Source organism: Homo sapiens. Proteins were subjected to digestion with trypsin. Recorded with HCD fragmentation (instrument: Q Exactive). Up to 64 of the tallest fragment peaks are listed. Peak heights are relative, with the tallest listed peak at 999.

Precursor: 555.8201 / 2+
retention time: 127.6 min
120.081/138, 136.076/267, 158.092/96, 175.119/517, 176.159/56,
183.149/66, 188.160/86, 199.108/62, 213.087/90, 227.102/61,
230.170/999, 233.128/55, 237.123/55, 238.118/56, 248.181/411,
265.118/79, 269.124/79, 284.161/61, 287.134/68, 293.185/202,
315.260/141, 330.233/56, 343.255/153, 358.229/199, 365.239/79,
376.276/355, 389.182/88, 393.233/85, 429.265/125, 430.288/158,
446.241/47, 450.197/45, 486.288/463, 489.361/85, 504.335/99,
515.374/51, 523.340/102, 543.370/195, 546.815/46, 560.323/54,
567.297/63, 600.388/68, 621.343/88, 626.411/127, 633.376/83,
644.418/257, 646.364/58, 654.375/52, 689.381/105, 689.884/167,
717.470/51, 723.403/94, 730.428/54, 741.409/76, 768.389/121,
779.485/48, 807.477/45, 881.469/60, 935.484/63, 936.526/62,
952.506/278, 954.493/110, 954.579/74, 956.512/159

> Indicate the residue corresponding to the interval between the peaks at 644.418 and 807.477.
They sit 163.059 apart, and that matches tyrosine (Y) (residue mass 163.063).

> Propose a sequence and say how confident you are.
(tmt)-LSLTYER - 0.99

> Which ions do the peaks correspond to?
immonium Y = 136.076, y1-NH3+ = 158.092, y1+ = 175.119, intact tag = 230.170, y2-NH3+ = 287.134, a1+ = 315.260, b1+ = 343.255, b2+ = 430.288, y3-NH3+ = 450.197, a3+ = 515.374, b3+ = 543.370, prec-H2O++ = 546.815, b4-H2O+ = 626.411, b4+ = 644.418, y6+ = 768.389, a5+ = 779.485, b5+ = 807.477, b6+ = 936.526